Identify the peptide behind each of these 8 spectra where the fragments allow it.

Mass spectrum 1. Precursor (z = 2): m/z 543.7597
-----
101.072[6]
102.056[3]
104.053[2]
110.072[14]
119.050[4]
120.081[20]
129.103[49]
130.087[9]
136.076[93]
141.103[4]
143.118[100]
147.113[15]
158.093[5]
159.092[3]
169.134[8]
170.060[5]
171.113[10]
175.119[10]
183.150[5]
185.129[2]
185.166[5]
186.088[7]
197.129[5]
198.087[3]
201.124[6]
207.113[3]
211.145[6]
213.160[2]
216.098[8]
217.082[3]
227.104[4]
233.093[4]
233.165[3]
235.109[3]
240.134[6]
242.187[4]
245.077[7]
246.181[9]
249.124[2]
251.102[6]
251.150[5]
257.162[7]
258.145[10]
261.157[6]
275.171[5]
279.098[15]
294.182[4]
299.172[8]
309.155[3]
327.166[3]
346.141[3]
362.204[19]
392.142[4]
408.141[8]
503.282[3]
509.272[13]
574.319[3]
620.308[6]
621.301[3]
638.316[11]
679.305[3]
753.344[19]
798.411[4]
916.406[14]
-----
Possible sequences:
  GIYDEFSQK 99%
Modified residues: none | Chemical formula: C49H71N11O17 | Mass error: +1.8 ppm | Bonds covered: 7 of 8 | Protein's organism: Neurospora crassa
Annotation:
| m/z | ion |
|---|---|
| 147.113 | y1 +K |
| 275.171 | y2 +Q |
| 362.204 | y3 +S |
| 509.272 | y4 +F |
| 638.316 | y5 +E |
| 753.344 | y6 +D |
| 916.406 | y7 +Y |
| 171.113 | b2 +GI |
| 129.103 | y1-H2O |
| 130.087 | y1-NH3 |
| 257.162 | y2-H2O |
| 258.145 | y2-NH3 |
| 620.308 | y5-H2O |
| 143.118 | a2 |
| 198.087 | int. SQ-H2O |
| 207.113 | int. FS-CO |
| 216.098 | int. SQ |
| 217.082 | int. DE-CO |
| 235.109 | int. FS |
| 245.077 | int. DE |
| 251.102 | int. YD-CO |
| 279.098 | int. YD |
| 408.141 | int. YDE |
| 101.072 | imm(Q) |
| 102.056 | imm(E) |
| 120.081 | imm(F) |
| 136.076 | imm(Y) |

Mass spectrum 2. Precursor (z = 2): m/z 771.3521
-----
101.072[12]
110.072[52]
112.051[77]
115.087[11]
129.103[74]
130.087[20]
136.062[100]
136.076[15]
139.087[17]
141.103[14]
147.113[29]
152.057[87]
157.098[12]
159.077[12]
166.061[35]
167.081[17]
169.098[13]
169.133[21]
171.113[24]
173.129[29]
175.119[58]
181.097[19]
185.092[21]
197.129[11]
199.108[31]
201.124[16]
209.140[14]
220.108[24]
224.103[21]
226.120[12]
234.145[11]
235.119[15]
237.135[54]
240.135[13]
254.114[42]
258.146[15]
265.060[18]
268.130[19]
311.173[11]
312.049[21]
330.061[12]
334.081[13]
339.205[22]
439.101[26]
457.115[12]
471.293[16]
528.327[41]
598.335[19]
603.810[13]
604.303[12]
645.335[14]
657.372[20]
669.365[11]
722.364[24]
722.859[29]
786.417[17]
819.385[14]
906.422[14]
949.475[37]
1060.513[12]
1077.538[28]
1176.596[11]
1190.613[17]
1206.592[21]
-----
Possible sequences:
  S[Phospho]PSIQYEEPAGKR 80%
  SPS[Phospho]IQYEEPAGKR 15%
Protein's organism: Neurospora crassa
Annotation under the best match:
| m/z | ion |
|---|---|
| 175.119 | y1 +R |
| 528.327 | y5 |
| 657.372 | y6 +E |
| 786.417 | y7 +E |
| 949.475 | y8 +Y |
| 1077.538 | y9 +Q |
| 1190.613 | y10 +I |
| 265.060 | b2 +S[Phospho]P |
| 1060.513 | y9-NH3 |
| 167.081 | b2-H3PO4 |
| 254.114 | b3-H3PO4 |
| 334.081 | b3-H2O |
| 722.364 | p-H3PO4 2+ |
| 226.120 | int. PAG |
| 101.072 | imm(Q) |
| 136.076 | imm(Y) |
| 722.859 | p-H3PO4 2+ isotope |

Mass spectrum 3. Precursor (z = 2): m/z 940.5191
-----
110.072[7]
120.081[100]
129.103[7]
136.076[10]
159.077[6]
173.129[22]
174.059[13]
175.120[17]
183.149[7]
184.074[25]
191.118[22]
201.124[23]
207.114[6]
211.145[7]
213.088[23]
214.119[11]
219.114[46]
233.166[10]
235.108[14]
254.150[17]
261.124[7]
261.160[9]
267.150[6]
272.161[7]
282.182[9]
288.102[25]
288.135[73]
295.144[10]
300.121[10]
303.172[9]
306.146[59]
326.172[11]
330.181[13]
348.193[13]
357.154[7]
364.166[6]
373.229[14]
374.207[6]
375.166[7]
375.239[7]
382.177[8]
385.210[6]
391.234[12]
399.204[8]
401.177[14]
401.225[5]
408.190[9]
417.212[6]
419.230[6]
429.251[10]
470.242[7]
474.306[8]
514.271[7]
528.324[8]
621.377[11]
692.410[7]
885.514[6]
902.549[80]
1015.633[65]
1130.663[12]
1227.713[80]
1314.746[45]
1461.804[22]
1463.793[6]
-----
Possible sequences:
  FASLFSPDIPLAFVLSR 99%
Modified residues: none | Chemical formula: C91H138N20O23 | Mass error: -0.4 ppm | Bonds covered: 13 of 16 | Protein's organism: Neurospora crassa
Annotation:
| m/z | ion |
|---|---|
| 175.120 | y1 +R |
| 375.239 | y3 +LS |
| 474.306 | y4 +V |
| 621.377 | y5 +F |
| 692.410 | y6 +A |
| 902.549 | y8 +PL |
| 1015.633 | y9 +I |
| 1130.663 | y10 +D |
| 1227.713 | y11 +P |
| 1314.746 | y12 +S |
| 1461.804 | y13 +F |
| 219.114 | b2 +FA |
| 306.146 | b3 +S |
| 419.230 | b4 +L |
| 885.514 | y8-NH3 |
| 288.135 | b3-H2O |
| 401.225 | b4-H2O |
| 191.118 | a2 |
| 391.234 | a4 |
| 159.077 | int. AS |
| 173.129 | int. SL-CO |
| 183.149 | int. IP-CO |
| 201.124 | int. SL |
| 207.114 | int. FS-CO |
| 211.145 | int. IP |
| 213.088 | int. PD |
| 233.166 | int. LF-CO |
| 235.108 | int. FS |
| 254.150 | int. ASL-H2O |
| 261.160 | int. LF |
| 272.161 | int. ASL |
| 282.182 | int. PLA |
| 300.121 | int. SPD |
| 326.172 | int. PDI |
| 330.181 | int. SLF-H2O |
| 348.193 | int. SLF |
| 429.251 | int. PLAF |
| 528.324 | int. PLAFV |
| 120.081 | imm(F) |

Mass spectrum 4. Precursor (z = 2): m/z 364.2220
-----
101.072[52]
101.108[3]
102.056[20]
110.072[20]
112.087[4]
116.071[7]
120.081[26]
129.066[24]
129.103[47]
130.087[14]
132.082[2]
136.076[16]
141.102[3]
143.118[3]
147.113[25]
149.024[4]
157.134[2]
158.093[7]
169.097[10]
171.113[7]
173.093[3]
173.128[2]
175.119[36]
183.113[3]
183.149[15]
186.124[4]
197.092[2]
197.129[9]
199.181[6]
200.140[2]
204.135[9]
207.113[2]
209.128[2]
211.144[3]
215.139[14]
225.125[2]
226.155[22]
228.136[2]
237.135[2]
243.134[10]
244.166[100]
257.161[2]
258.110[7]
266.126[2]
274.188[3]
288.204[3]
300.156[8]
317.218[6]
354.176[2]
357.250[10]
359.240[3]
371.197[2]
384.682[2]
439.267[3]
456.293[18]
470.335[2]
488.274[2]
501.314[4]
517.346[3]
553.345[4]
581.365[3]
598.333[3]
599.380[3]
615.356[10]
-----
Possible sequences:
  GAELLPK 98%
Modified residues: none | Chemical formula: C33H58N8O10 | Mass error: +2.5 ppm | Bonds covered: 5 of 6 | Protein's organism: Neurospora crassa
Annotation:
| m/z | ion |
|---|---|
| 147.113 | y1 +K |
| 244.166 | y2 +P |
| 357.250 | y3 +L |
| 470.335 | y4 +L |
| 599.380 | y5 +E |
| 129.066 | b2 +GA |
| 258.110 | b3 +E |
| 371.197 | b4 +L |
| 129.103 | y1-H2O |
| 130.087 | y1-NH3 |
| 226.155 | y2-H2O |
| 581.365 | y5-H2O |
| 101.072 | a2 |
| 101.108 | imm(K) |
| 102.056 | imm(E) |

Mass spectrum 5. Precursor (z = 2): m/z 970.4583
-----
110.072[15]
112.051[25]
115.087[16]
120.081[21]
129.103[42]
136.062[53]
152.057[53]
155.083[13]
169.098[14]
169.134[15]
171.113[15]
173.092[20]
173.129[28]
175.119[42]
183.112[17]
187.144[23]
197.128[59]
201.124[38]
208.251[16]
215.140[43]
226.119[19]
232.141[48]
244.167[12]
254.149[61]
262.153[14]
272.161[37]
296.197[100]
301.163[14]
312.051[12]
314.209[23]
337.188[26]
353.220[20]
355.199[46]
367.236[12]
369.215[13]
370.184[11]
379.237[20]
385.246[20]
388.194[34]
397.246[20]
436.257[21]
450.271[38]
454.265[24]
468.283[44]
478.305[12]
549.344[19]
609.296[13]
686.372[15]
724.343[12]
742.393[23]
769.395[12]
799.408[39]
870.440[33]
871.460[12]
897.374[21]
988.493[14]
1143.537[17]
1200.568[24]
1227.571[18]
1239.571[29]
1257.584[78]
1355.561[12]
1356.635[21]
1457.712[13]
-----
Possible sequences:
  LTVATVGGGSEAGPSGLSS[Phospho]GR 90%
  LTVATVGGGSEAGPSGLS[Phospho]SGR 5%
Modified residues: phosphorylation on S19 | Chemical formula: C76H131N24O33P | Mass error: -1.4 ppm | Bonds covered: 7 of 20 | Protein's organism: Neurospora crassa
Annotation under the best match:
| m/z | ion |
|---|---|
| 175.119 | y1 +R |
| 232.141 | y2 +G |
| 897.374 | y9 |
| 1355.561 | y15 |
| 215.140 | b2 +LT |
| 314.209 | b3 +V |
| 385.246 | b4 +A |
| 301.163 | y3-H3PO4 |
| 388.194 | y4-H3PO4 |
| 742.393 | y8-H3PO4 |
| 799.408 | y9-H3PO4 |
| 870.440 | y10-H3PO4 |
| 1143.537 | y13-H3PO4 |
| 1200.568 | y14-H3PO4 |
| 1257.584 | y15-H3PO4 |
| 1457.712 | y17-H3PO4 |
| 197.128 | b2-H2O |
| 296.197 | b3-H2O |
| 367.236 | b4-H2O |
| 468.283 | b5-H2O |
| 187.144 | a2 |
| 155.083 | int. GP |
| 171.113 | int. VA |
| 173.092 | int. AT |
| 173.129 | int. TV-CO |
| 183.112 | int. TV-H2O |
| 201.124 | int. TV |
| 226.119 | int. AGP |
| 254.149 | int. TVA-H2O |
| 272.161 | int. TVA |
| 355.199 | int. PSGL |

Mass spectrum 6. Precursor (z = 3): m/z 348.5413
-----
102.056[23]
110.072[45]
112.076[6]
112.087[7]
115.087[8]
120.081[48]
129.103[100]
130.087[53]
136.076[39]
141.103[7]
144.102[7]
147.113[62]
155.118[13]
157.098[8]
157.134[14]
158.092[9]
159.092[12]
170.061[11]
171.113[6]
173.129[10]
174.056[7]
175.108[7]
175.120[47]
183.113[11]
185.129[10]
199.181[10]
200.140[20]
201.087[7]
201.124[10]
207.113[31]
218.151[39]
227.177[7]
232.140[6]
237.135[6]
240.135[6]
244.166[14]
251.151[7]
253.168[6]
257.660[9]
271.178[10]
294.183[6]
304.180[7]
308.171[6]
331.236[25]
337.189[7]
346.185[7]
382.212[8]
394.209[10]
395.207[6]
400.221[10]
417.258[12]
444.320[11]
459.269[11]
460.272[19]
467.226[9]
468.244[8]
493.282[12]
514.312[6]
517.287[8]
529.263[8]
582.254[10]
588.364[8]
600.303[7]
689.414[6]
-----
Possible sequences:
  KAAEEALLAK 99%
Modified residues: none | Chemical formula: C46H82N12O15 | Mass error: -0.2 ppm | Bonds covered: 8 of 9 | Protein's organism: Neurospora crassa
Annotation:
| m/z | ion |
|---|---|
| 147.113 | y1 +K |
| 218.151 | y2 +A |
| 331.236 | y3 +L |
| 444.320 | y4 +L |
| 200.140 | b2 +KA |
| 271.178 | b3 +A |
| 400.221 | b4 +E |
| 529.263 | b5 +E |
| 600.303 | b6 +A |
| 129.103 | y1-H2O |
| 130.087 | y1-NH3 |
| 201.124 | y2-NH3 |
| 183.113 | b2-NH3 |
| 253.168 | b3-H2O |
| 382.212 | b4-H2O |
| 102.056 | imm(E) |

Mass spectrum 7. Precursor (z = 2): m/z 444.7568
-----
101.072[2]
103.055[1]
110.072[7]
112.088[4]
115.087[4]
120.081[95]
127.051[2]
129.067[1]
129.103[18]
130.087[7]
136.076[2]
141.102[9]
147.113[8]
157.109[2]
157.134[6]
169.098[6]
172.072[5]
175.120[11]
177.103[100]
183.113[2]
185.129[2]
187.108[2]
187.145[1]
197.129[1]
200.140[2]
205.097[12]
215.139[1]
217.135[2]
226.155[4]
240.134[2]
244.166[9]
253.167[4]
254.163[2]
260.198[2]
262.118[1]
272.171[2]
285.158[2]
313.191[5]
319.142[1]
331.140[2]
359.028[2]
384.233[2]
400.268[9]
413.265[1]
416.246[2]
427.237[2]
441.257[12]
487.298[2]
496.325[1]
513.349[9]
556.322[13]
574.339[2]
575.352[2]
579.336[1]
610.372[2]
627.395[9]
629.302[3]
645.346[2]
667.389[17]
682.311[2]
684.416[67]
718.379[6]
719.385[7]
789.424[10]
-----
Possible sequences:
  GFGNIRPK 99%
Modified residues: none | Chemical formula: C40H65N13O10 | Mass error: +1.5 ppm | Bonds covered: 7 of 7 | Protein's organism: Neurospora crassa
Annotation:
| m/z | ion |
|---|---|
| 147.113 | y1 +K |
| 244.166 | y2 +P |
| 400.268 | y3 +R |
| 513.349 | y4 +I |
| 627.395 | y5 +N |
| 684.416 | y6 +G |
| 416.246 | y7 2+ +F |
| 205.097 | b2 +GF |
| 262.118 | b3 +G |
| 645.346 | b6 +NIR |
| 129.103 | y1-H2O |
| 130.087 | y1-NH3 |
| 226.155 | y2-H2O |
| 496.325 | y4-NH3 |
| 610.372 | y5-NH3 |
| 667.389 | y6-NH3 |
| 177.103 | a2 |
| 172.072 | int. GN |
| 254.163 | int. RP |
| 285.158 | int. GNI |
| 319.142 | int. FGN |
| 384.233 | int. NIR |
| 441.257 | int. GNIR |
| 112.088 | imm(R-NH3) |
| 120.081 | imm(F) |

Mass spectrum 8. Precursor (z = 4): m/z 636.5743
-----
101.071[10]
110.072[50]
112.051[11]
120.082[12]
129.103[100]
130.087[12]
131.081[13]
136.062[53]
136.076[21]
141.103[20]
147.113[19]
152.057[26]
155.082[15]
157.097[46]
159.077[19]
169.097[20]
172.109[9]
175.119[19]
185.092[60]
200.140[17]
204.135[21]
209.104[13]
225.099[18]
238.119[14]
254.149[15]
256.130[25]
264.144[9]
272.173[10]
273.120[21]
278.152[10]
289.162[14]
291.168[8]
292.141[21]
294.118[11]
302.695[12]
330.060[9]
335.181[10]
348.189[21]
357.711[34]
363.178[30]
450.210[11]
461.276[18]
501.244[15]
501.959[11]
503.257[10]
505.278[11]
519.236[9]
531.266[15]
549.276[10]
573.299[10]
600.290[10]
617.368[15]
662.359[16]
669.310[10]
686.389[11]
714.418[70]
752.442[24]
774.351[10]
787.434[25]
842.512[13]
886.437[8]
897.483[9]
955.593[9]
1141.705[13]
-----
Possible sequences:
  SPAPGHASS[Phospho]PAPGHASVIKPGVLGSGK 75%
  SPAPGHAS[Phospho]SPAPGHASVIKPGVLGSGK 25%
Protein's organism: Neurospora crassa
Annotation under the best match:
| m/z | ion |
|---|---|
| 147.113 | y1 +K |
| 204.135 | y2 +G |
| 291.168 | y3 +S |
| 348.189 | y4 +G |
| 461.276 | y5 +L |
| 617.368 | y7 +GV |
| 714.418 | y8 +P |
| 357.711 | y8 2+ |
| 842.512 | y9 +K |
| 955.593 | y10 +I |
| 1141.705 | y12 +SV |
| 752.442 | y16 2+ |
| 501.959 | y16 3+ |
| 185.092 | b2 +SP |
| 256.130 | b3 +A |
| 129.103 | y1-H2O |
| 130.087 | y1-NH3 |
| 238.119 | b3-H2O |
| 600.290 | b7-H2O |
| 774.351 | b9-H3PO4 |
| 157.097 | a2 |
| 131.081 | int. AS-CO |
| 141.103 | int. PA-CO |
| 155.082 | int. PG |
| 159.077 | int. AS |
| 169.097 | int. PA |
| 209.104 | int. HA |
| 254.149 | int. PGV |
| 292.141 | int. PGH |
| 363.178 | int. APGH |
| 450.210 | int. PGHAS |
| 531.266 | int. PAPGHA |
| 549.276 | int. PGHASV |
| 110.072 | imm(H) |

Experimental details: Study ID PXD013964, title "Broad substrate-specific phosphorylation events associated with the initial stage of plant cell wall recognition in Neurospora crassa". The sample material stems from Neurospora crassa. The proteins underwent trypsin digestion. MS used: Q Exactive.